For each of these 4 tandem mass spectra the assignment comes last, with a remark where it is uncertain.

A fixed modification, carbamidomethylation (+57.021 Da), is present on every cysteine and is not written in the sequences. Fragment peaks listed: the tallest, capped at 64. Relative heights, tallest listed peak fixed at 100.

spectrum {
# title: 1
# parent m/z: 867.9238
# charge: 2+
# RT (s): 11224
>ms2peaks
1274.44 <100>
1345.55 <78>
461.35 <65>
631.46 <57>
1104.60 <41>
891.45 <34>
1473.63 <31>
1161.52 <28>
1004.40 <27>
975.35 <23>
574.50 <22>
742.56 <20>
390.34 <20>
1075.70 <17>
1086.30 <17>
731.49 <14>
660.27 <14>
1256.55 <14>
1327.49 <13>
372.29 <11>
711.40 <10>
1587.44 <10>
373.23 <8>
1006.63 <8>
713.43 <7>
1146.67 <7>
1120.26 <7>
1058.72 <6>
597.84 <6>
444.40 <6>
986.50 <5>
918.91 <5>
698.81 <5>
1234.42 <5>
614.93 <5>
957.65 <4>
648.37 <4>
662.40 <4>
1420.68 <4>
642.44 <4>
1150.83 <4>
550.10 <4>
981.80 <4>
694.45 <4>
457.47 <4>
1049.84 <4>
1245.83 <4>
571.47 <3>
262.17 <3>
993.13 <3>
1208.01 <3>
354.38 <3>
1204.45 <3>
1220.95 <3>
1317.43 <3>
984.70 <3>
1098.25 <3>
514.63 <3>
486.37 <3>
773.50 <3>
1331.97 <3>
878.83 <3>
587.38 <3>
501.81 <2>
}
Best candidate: DSLAAMAALMEGLAQDK
ID confidence: 99%
Ion assignments: 262.17 y(2), 372.29 y(3)-H2O, 390.34 y(3), 461.35 y(4), 571.47 b(6)-H2O, 574.50 y(5), 631.46 y(6), 642.44 b(7)-H2O, 660.27 b(7), 713.43 b(8)-H2O, 731.49 b(8), 742.56 y(7)-H2O, 891.45 y(8), 957.65 b(10)-H2O, 975.35 b(10), 986.50 y(9)-H2O, 1004.40 y(9), 1075.70 y(10), 1104.60 b(11), 1146.67 y(11), 1161.52 b(12), 1256.55 b(13)-H2O, 1274.44 b(13), 1327.49 b(14)-H2O, 1345.55 b(14), 1473.63 b(15)

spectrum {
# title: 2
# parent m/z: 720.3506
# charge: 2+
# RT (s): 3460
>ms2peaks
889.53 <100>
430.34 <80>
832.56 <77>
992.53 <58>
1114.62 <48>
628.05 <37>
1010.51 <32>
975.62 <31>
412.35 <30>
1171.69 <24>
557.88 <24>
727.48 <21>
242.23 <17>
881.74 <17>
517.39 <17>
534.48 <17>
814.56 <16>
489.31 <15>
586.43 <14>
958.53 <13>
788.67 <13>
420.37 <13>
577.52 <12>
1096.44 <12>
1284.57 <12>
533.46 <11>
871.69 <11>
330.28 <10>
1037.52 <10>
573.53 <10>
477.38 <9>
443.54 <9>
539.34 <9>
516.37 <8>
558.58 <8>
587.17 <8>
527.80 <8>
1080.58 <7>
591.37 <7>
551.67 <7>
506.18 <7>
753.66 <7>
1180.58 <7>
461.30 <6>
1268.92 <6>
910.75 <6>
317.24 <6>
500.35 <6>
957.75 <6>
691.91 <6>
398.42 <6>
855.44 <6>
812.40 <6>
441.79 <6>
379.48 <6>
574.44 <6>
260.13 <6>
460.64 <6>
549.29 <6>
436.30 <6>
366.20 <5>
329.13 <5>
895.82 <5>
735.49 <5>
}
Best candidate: not identified

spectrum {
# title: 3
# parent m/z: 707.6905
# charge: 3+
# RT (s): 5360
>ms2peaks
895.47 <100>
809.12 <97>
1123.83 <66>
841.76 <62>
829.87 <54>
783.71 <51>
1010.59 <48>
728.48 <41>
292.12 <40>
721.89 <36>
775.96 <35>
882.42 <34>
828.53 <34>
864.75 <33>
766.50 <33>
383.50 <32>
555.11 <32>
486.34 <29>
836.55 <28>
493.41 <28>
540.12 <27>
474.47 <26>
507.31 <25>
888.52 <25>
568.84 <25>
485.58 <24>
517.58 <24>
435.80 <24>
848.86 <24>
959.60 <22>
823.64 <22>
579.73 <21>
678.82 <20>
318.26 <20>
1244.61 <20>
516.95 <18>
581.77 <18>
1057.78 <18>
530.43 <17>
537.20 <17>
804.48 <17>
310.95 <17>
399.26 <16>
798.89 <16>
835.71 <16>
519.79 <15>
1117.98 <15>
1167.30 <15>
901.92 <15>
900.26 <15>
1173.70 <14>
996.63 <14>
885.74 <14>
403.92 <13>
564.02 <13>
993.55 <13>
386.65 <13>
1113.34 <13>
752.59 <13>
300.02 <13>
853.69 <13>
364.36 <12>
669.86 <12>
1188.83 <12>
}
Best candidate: no reliable match

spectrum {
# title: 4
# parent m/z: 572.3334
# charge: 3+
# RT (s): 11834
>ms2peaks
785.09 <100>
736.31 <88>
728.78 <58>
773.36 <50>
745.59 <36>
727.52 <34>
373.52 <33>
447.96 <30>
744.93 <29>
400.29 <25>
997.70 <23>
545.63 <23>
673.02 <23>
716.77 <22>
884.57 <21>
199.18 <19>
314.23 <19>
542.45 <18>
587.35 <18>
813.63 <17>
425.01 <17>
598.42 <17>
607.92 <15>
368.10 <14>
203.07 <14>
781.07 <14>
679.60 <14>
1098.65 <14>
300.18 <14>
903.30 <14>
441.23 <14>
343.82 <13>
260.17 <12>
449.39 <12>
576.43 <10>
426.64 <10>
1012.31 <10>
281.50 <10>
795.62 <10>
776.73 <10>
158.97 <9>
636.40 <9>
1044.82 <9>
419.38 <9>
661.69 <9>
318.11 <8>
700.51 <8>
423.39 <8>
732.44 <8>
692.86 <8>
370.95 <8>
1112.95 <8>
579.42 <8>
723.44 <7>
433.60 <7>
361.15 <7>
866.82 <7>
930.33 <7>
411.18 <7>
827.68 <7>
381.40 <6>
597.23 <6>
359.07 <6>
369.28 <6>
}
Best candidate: ILSISADIETIGEILK
ID confidence: 50%
Also possible: anything else (50%)
Ion assignments: 199.18 a(2), 260.17 y(2), 314.23 b(3), 373.52 y(3), 542.45 y(5)-NH3, 598.42 b(12)-H2O²⁺, 700.51 b(7), 728.78 b(14)²⁺, 744.93 y(14)²⁺, 773.36 y(7), 785.09 b(15)²⁺, 813.63 b(8)

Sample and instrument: The sample analysed here came from Homo sapiens. Protein digestion was performed with trypsin. The peptides were measured on Q Exactive. Fragments were measured at unit resolution, so match them within 0.5 m/z.